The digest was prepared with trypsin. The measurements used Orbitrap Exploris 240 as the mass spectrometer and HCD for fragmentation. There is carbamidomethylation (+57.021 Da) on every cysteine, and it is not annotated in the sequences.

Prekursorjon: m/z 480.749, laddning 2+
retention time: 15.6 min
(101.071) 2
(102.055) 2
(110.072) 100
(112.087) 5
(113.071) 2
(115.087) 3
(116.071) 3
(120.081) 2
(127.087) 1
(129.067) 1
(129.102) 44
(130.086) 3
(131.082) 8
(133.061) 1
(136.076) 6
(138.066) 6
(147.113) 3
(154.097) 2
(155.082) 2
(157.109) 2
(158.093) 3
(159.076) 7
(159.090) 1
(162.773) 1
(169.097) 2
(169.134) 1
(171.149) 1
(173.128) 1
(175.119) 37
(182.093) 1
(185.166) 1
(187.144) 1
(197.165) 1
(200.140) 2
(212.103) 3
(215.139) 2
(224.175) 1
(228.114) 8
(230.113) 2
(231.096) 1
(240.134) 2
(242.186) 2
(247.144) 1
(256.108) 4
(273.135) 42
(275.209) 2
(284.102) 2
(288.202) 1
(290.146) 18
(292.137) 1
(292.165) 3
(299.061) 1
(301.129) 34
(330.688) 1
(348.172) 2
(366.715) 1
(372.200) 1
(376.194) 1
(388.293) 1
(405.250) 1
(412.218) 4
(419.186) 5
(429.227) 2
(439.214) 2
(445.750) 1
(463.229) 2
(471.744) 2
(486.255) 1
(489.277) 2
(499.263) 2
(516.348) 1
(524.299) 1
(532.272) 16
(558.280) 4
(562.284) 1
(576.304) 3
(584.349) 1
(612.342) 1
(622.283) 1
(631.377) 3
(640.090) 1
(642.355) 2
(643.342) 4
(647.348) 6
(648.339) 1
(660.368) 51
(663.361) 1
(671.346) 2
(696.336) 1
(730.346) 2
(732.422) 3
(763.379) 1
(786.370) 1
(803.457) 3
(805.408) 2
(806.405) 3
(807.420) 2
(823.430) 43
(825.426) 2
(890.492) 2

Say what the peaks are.
y(1) +R (175.119), y(2) +D (290.146), y(3) +E (419.186), y(4) +I (532.272), y(5) +K (660.368), y(5)++ (330.688), y(6) +Y (823.430), y(6)++ (412.218), b(2) +HY (301.129), b(3) +K (429.227), b(5) +IE (671.346), b(6) +D (786.370), y(1)-H2O (157.109), y(1)-NH3 (158.093), y(5)-H2O (642.355), y(5)-NH3 (643.342), y(6)-NH3 (806.405), b(4)-H2O (524.299), a(2) (273.135), precursor-H2O++ (471.744), KI internal (242.186), YK internal (292.165), YKI internal (405.250), KIED internal (486.255), E immonium (102.055), H immonium (110.072), R-NH3 immonium (112.087), Y immonium (136.076)

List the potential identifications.
HYKIEDR (firm, 99%)

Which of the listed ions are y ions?
y1, y2, y3, y4, y5 and y6.

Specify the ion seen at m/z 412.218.
The signal at m/z 412.218 corresponds to y(6)++, namely the last 6 residues (YKIEDR), charge 2+.